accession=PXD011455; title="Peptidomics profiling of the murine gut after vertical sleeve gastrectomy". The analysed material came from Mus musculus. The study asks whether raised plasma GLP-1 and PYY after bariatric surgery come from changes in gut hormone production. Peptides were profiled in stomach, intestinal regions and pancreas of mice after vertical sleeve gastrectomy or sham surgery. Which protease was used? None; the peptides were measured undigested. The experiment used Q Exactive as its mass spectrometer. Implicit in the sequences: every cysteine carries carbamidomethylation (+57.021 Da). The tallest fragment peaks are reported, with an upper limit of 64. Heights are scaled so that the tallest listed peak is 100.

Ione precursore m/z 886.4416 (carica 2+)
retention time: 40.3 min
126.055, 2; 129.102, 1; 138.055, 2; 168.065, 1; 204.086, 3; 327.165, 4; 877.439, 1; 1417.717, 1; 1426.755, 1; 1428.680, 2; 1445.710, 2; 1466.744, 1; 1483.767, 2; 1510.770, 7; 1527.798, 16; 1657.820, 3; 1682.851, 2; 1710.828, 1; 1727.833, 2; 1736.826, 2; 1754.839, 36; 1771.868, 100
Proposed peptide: [Acetyl]-SDTPASTFGGRRAVPPN 0.60 / other 0.40
Peak identities:
327.165	y3
1426.755	y14
1527.798	y15
1445.710	b14
1510.770	y15-NH3
1428.680	b14-NH3
1417.717	a14
877.439	p-H2O^2+
1771.868	p